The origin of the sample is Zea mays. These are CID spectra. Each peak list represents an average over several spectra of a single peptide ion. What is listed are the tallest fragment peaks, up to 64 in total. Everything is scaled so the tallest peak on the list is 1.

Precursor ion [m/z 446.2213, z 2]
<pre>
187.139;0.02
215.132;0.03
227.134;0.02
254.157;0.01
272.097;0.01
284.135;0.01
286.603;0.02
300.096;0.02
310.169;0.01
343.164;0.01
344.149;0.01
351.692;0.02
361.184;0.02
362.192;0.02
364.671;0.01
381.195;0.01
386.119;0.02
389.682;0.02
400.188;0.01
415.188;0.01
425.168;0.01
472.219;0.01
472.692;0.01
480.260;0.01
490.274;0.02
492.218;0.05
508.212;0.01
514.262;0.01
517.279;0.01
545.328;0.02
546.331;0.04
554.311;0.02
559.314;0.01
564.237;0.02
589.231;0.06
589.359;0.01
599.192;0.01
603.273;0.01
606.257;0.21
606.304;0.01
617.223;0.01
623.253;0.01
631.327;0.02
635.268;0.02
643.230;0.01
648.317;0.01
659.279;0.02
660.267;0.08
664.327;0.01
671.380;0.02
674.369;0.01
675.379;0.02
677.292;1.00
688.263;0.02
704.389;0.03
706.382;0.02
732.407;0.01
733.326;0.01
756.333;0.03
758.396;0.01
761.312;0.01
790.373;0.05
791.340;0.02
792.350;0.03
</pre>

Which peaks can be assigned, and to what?
361.184,y3 +ADR
492.218,y4 +M
606.257,y5 +N
677.292,y6 +A
790.373,y7 +I
215.132,b2 +TI
343.164,y3-H2O
344.149,y3-NH3
589.231,y5-NH3
659.279,y6-H2O
660.267,y6-NH3
187.139,a2

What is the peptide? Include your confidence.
{"TIANMADR": "secure"}

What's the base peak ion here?
m/z 677.292 is labelled y6, which refers to the last 6 residues (ANMADR), charge 1+.

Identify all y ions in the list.
y3, y4, y5, y6 and y7.

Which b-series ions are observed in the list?
b2.

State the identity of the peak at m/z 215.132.
At m/z 215.132 the ion is b2, which denotes the first 2 residues (TI), charge 1+.